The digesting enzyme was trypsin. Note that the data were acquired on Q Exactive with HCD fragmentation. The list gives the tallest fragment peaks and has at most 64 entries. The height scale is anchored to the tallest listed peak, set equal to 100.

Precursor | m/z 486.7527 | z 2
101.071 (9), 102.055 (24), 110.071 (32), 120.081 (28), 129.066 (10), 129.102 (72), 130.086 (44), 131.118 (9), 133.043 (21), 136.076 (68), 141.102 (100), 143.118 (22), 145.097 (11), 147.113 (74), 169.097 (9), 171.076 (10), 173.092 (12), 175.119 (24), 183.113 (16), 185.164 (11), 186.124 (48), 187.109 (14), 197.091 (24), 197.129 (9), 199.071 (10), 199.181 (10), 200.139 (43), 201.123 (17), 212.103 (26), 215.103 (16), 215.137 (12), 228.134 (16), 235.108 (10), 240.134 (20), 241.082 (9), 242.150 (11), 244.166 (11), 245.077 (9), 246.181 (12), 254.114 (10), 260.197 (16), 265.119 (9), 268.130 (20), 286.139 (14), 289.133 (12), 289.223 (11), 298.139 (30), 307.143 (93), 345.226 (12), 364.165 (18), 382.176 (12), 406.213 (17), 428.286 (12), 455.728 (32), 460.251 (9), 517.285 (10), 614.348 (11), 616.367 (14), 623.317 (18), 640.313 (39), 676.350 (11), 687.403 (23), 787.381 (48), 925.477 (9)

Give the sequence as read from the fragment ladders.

Precursor: m/z 486.7527; charge: 2+; neutral mass: 971.491 Da.

The y series goes from the C-terminus, and its starting value is water plus a proton (19.018):
y1 147.113: +128.095 = K
y2 307.143: +160.030 = C(+57.02)
y3 406.213: +99.070 = V
y5 640.313: +234.100 = possibly A + Y, or F + S, or H + P
y6 787.381: +147.068 = F
Whole peptide (MH+) minus the last y ion: 185.12 = K with the terminal +57.02

Partial sequence: (cam)-KF[gap 234.100]VC(cam)K.

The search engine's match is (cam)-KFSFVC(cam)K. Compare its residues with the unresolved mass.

- SF: calculated 234.100, observed 234.100
Total: 971.490 Da calculated, 971.491 Da from the precursor.

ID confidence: 0.85
Ion assignments: imm. F 120.081; y1-H2O+ 129.102; y1-NH3+ 130.086; imm. C(cam) 133.043; y1+ 147.113; b1+ 186.124; y2-H2O+ 289.133; y2+ 307.143; internal FSF-H2O 364.165; internal FSF 382.176; y3+ 406.213; y5+ 640.313; y6+ 787.381